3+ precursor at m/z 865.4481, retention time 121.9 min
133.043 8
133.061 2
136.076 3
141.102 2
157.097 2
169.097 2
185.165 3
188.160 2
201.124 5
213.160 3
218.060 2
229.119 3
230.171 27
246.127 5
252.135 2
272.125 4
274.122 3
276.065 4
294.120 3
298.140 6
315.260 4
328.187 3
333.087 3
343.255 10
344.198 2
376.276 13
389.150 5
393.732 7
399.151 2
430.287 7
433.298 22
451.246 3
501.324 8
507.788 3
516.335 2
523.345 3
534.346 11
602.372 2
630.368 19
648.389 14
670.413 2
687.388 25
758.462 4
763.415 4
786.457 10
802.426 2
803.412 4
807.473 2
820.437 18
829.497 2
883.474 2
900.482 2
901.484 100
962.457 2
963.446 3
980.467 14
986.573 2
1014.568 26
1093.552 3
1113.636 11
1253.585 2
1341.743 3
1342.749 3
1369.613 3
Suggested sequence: (tmt)-ISAEGVDIVLDC(cam)LC(cam)GDNTGK(tmt) 0.99
Modifications: a TMT 6/10/11-plex tag on the N-terminus, carbamidomethylation on C12, carbamidomethylation on C14 and a TMT 6/10/11-plex tag on K20; Theoretical neutral mass: 2593.3133 Da; Mass error: +3.5 ppm; Bond coverage: 18 of 19; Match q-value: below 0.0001; Precursor neutral mass: 2593.322 Da
Assigned peaks: 133.043 -> immonium C(cam), 157.097 -> GV internal, 185.165 -> IV-CO internal, 201.124 -> DI-CO internal, 213.160 -> IV internal, 218.060 -> C(cam)G internal, 229.119 -> DI internal, 230.171 -> whole tag, 246.127 -> C(cam)L-CO internal, 272.125 -> GVD internal, 274.122 -> C(cam)L internal, 276.065 -> DC(cam) internal, 315.260 -> a1, 328.187 -> VDI internal, 333.087 -> C(cam)GD internal, 343.255 -> b1, 376.276 -> y1, 389.150 -> LDC(cam) internal, 430.287 -> b2, 433.298 -> y2, 501.324 -> b3, 516.335 -> y3-H2O, 534.346 -> y3, 602.372 -> a4, 630.368 -> b4, 648.389 -> y4, 687.388 -> b5, 758.462 -> a6, 763.415 -> y5, 786.457 -> b6, 802.426 -> y6-H2O, 803.412 -> y6-NH3, 820.437 -> y6, 883.474 -> b7-H2O, 901.484 -> b7, 962.457 -> y7-H2O, 963.446 -> y7-NH3, 980.467 -> y7, 986.573 -> a8, 1014.568 -> b8, 1093.552 -> y8, 1113.636 -> b9, 1253.585 -> y9, 1341.743 -> b11, 1342.749 -> b11 13C

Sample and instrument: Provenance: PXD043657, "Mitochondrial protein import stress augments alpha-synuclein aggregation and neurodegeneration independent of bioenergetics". The sample comes from Mus musculus. Peptides were produced with trypsin as the protease. Instrument used: Orbitrap Fusion Lumos.